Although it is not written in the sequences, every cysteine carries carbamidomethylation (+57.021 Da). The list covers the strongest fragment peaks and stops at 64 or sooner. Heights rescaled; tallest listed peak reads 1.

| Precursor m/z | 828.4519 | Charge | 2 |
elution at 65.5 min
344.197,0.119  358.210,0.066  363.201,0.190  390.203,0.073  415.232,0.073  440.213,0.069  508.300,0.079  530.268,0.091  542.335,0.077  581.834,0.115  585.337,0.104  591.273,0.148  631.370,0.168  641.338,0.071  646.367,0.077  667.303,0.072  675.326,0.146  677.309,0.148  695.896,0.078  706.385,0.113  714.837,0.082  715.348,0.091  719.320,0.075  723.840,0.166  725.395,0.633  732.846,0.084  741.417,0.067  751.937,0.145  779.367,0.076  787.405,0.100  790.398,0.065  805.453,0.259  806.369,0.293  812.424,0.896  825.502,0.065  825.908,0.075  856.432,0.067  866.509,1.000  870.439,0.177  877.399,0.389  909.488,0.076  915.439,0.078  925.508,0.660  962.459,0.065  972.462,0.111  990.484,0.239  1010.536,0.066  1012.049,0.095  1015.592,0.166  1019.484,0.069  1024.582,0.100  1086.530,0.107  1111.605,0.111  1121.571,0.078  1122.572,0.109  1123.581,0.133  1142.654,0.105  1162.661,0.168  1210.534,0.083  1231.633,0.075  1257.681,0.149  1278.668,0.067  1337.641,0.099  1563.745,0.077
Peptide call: GDLIDYIPGVAAINPK - 90%
PTMs: none
Chemical formula: C76H122N18O23
Mass error: -2.3 ppm
Explained intensity: 16%
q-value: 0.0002
Source protein: Glycosyltransferase (AXX17_At2g24050, A0A178VR08)
Position in protein: 183-198
Precursor neutral mass: 1654.889 Da
Stretches of unproven order: G1-I4, P8-A11, A12-I13, N14-K16
Interpreted peaks: 358.210 (y3), 542.335 (y5), 677.309 (b6), 790.398 (b7), 866.509 (y9), 1142.654 (y11), 1257.681 (y12)

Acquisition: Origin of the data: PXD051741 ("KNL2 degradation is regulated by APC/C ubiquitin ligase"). The sample was taken from Arabidopsis thaliana. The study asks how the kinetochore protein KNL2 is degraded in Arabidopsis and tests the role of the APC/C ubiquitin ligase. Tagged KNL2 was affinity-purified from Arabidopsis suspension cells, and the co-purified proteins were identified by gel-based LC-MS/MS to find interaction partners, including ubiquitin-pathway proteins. Conditions of this sample: extract: IgG bead affinity purification, in-gel tryptic digest. Digestion was done with trypsin. These spectra were measured on maXis.